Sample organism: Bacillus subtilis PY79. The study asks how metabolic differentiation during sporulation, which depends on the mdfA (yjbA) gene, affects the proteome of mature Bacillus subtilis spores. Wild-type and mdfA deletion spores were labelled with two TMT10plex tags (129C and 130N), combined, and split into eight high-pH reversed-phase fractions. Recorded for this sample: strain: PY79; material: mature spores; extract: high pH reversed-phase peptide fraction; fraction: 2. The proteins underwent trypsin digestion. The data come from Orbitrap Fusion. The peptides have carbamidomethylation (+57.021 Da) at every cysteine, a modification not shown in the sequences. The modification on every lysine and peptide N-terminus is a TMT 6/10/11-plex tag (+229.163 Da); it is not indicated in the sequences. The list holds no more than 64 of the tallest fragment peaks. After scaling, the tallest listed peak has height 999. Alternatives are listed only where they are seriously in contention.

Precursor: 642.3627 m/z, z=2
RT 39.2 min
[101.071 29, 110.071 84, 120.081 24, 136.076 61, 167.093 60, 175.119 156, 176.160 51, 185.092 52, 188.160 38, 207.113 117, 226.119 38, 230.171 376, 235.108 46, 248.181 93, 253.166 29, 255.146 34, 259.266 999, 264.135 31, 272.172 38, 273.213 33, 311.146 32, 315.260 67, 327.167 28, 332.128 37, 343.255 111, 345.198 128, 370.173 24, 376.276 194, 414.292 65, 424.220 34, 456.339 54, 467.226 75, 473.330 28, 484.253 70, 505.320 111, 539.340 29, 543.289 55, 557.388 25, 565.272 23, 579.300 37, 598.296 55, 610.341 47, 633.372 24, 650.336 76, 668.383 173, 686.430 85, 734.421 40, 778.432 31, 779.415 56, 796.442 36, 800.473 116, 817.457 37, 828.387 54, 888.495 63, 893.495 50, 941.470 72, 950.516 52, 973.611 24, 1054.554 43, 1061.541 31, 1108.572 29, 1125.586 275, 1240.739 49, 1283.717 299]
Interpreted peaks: 230.171 is intact tag | 1283.717 is prec | 175.119 is y1 | 800.473 is b5 | 343.255 is b1 | 686.430 is b4 | 467.226 is y4-NH3 | 941.470 is y8 | 484.253 is y4 | 315.260 is a1 | 598.296 is y5 | 456.339 is b2 | 828.387 is y7 | 557.388 is b3 | 370.173 is y3-NH3
Call: LITENPPDR (0.99)
Molecular formula: C53[13C]4H95N14[15N]O18
Calculated mass: 1282.7084 Da
Precursor error: +1.9 ppm
Explained intensity: 30%
Bond coverage: 6 of 8
Protein: Uncharacterized protein YqgT (yqgT, P54497)
Observed mass: 1282.711 Da
Stretches of unproven order: P6-D8